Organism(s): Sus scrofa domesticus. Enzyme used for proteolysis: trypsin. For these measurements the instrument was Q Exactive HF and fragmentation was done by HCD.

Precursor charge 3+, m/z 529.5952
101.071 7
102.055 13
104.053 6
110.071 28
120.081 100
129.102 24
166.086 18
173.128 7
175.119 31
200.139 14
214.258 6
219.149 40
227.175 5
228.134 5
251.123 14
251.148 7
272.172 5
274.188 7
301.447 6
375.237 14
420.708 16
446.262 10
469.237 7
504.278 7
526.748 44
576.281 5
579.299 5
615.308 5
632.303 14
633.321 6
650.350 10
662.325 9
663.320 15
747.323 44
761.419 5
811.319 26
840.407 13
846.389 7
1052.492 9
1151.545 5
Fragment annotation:
166.086,y1 +F
579.299,b5
840.407,b7 +FN
420.708,b7++
469.237,b8++ +P
1052.492,b9 +D
526.748,b9++
1151.545,b10 +V
576.281,b10++
632.303,y6-H2O
446.262,b4-H2O
200.139,internal VQ-CO
228.134,internal VQ
101.071,imm. Q
110.071,imm. H
120.081,imm. F
Assignment: RLGHDFNPDVQAAF, 0.85 / another sequence or form, 0.15
Mods: none
Share of listed intensity explained: 48%
Bond coverage: 6 of 13
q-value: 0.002
Observed mass: 1585.764 Da
Peptide ends: one end was not made by the enzyme
Order not fixed by the main ion series: R1-D5, F6-N7, Q11-A13